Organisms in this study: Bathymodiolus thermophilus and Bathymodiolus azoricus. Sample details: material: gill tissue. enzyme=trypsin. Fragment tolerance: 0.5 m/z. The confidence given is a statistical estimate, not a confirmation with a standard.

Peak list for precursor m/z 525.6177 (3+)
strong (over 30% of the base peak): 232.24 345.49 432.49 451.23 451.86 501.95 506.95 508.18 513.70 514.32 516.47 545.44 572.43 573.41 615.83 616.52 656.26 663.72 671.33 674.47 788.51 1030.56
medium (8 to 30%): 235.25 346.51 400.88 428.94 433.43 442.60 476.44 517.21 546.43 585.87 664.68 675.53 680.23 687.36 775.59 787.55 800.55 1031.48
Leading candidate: TDGTVVNLTEISLGR
Assignment confidence: secure, 99%
Molecular formula: C66H115N19O25
Calculated mass: 1573.8312 Da
Matched intensity: 59%
Backbone bonds with an ion: 9 of 14
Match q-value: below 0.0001
Neutral mass: 1573.831 Da
Peak annotations:
ion	m/z
y2	232.24
y3	345.49
y4	432.49
y5	545.44
y6	674.47
y7	775.59
y9++	501.95
y13++	680.23
b6	573.41
b7	687.36
b8	800.55
b8++	400.88
b9++	451.23
b10	1030.56
b11++	572.43
b12++	615.83
b9-H2O++	442.60
b10-H2O++	506.95
y4 isotope	433.43
y5 isotope	546.43
y6 isotope	675.53
b10 isotope	1031.48